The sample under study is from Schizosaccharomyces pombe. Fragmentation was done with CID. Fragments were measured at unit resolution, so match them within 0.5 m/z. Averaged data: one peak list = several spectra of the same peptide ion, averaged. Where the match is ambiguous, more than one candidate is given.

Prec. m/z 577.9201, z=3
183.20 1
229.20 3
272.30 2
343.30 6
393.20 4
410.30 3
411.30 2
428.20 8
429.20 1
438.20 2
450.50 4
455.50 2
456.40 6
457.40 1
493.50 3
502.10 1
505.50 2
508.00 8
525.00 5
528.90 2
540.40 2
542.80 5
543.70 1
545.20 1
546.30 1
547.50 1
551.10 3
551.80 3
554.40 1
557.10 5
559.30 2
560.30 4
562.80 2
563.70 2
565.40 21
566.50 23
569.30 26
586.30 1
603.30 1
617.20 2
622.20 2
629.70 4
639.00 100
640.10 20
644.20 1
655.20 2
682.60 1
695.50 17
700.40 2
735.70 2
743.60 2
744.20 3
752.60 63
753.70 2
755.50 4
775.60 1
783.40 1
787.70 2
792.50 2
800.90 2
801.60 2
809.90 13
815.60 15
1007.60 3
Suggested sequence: LDNIFDDDEDEHVR (prob. 99%)
Molecular formula: C72H106N20O30
Calculated monoisotopic mass: 1730.7384 Da
Share of listed intensity explained: 60%
Backbone bonds with an ion: 8 of 13
Source protein: Carboxypeptidase Y (cpy1, O13849)
Residues: 117-130
Protein's organism: Schizosaccharomyces pombe
Order not shown by the fragments: D8-D10, E11-R14
Peak annotations: y10²⁺ = 639.00, y12²⁺ = 752.60, y9²⁺ = 565.40, y11²⁺ = 695.50, b7-H2O = 815.60, y13²⁺ = 809.90, y8²⁺ = 508.00, b3 = 343.30, b4 = 456.40, y7²⁺ = 450.50, b2 = 229.20, y12-H2O²⁺ = 743.60, y4 = 540.40, b4 isotope = 457.40